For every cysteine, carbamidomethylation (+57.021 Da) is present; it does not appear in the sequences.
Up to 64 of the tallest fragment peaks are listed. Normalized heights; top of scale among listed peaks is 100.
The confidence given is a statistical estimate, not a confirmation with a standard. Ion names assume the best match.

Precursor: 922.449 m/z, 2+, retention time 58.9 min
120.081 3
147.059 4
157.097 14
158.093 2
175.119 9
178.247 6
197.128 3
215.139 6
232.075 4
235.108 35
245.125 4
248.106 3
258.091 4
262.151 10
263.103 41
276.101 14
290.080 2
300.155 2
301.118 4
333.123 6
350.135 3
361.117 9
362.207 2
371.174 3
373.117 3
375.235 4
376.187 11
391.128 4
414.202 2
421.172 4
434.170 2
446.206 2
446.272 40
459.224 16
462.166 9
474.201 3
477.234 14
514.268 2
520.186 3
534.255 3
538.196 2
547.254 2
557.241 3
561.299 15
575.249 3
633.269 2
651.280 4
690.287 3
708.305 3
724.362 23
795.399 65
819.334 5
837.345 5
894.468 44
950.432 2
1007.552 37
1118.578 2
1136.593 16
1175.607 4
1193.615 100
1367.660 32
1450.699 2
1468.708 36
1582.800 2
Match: no confident match
Measured neutral mass: 1842.883 Da

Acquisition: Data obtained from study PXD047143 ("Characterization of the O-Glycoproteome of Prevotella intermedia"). Sample source (organism): Prevotella intermedia ATCC 25611 = DSM 20706. The sample: strain: ATCC 25611. Enzyme: trypsin. Recorded on Orbitrap Fusion Lumos.